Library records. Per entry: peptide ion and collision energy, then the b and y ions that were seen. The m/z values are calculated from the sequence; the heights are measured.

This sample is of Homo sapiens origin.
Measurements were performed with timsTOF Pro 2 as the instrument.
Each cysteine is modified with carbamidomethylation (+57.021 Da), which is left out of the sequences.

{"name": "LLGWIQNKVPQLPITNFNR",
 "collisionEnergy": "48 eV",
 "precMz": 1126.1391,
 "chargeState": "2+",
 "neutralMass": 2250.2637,
 "ions": [[470.276, 52, "b4"], [550.273, 83, "y4"], [651.321, 72, "y5"], [861.458, 72, "y7"], [953.557, 68, "b8"], [974.542, 100, "y8"], [1052.625, 17, "b9"], [1199.653, 42, "y10"], [1298.722, 35, "y11"], [1390.821, 52, "b12"], [1540.859, 42, "y13"]]}

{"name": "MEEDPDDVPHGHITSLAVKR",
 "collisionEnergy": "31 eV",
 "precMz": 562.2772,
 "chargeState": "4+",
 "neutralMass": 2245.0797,
 "ions": [[303.214, 66, "y2"], [387.745, 99, "y7++"], [402.282, 52, "y3"], [444.287, 28, "y8++"], [473.319, 84, "y4"], [505.160, 19, "b4"], [512.817, 25, "y9++"], [541.327, 47, "y10++"], [586.404, 10, "y5"], [609.857, 42, "y11++"], [658.383, 67, "y12++"], [673.436, 64, "y6"], [680.267, 11, "b12++"], [707.917, 24, "y13++"], [717.240, 38, "b6"], [765.431, 100, "y14++"], [774.483, 79, "y7"], [832.267, 44, "b7"], [871.471, 61, "y16++"], [887.567, 10, "y8"], [1024.626, 20, "y9"], [1081.648, 46, "y10"], [1165.447, 12, "b10"], [1218.707, 27, "y11"], [1315.759, 10, "y12"]]}

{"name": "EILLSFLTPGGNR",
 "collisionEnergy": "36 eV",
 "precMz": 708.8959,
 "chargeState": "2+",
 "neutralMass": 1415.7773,
 "ions": [[243.134, 40, "b2"], [500.258, 68, "y5"], [556.334, 23, "b5"], [601.305, 66, "y6"], [703.403, 54, "b6"], [714.389, 42, "y7"], [861.458, 100, "y8"], [948.490, 30, "y9"], [1061.574, 13, "y10"], [1174.658, 11, "y11"]]}

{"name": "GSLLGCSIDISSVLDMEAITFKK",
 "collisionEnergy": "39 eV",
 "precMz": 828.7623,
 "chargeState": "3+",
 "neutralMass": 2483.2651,
 "ions": [[258.145, 43, "b3"], [275.208, 18, "y2"], [371.229, 37, "b4"], [422.276, 24, "y3"], [428.250, 49, "b5"], [484.268, 42, "y8++"], [523.324, 100, "y4"], [588.281, 38, "b6"], [598.323, 28, "y10++"], [636.408, 20, "y5"], [691.373, 8, "y12++"], [707.445, 16, "y6"], [734.889, 30, "y13++"], [791.431, 8, "y14++"], [836.488, 31, "y7"], [848.945, 28, "y15++"], [903.424, 18, "b9"], [905.487, 34, "y16++"], [949.003, 84, "y17++"], [967.528, 18, "y8"], [1016.508, 7, "b10"], [1029.018, 52, "y18++"], [1057.529, 14, "y19++"], [1082.555, 38, "y9"], [1114.071, 47, "y20++"], [1170.613, 24, "y21++"], [1195.639, 49, "y10"], [1294.708, 60, "y11"], [1381.740, 8, "y12"], [1468.772, 7, "y13"], [1581.856, 17, "y14"], [1696.883, 46, "y15"]]}

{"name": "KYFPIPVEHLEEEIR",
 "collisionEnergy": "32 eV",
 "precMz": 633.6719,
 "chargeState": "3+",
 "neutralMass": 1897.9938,
 "ions": [[288.203, 17, "y2"], [292.166, 18, "b2"], [439.234, 19, "b3"], [463.241, 100, "y7++"], [527.762, 72, "y8++"], [536.287, 35, "b4"], [546.288, 27, "y4"], [612.842, 56, "b10++"], [625.822, 78, "y10++"], [649.371, 8, "b5"], [675.331, 69, "y5"], [677.364, 35, "b11++"], [682.364, 19, "y11++"], [730.891, 38, "y12++"], [788.415, 22, "y6"], [804.425, 38, "y13++"], [845.492, 22, "b7"], [925.474, 29, "y7"], [974.535, 8, "b8"], [1054.516, 48, "y8"], [1153.585, 44, "y9"], [1250.638, 30, "y10"], [1460.774, 7, "y12"]]}

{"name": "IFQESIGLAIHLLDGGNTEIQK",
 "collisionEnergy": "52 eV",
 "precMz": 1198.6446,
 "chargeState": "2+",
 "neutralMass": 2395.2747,
 "ions": [[388.255, 100, "y3"], [605.293, 11, "b5"], [846.432, 53, "y8"], [888.483, 47, "b8"], [959.520, 10, "b9"], [961.458, 41, "y9"], [1074.543, 42, "y10"], [1209.663, 10, "b11"], [1322.747, 24, "b12"], [1324.686, 13, "y12"], [1435.831, 23, "b13"], [1508.807, 10, "y14"], [1678.912, 37, "y16"]]}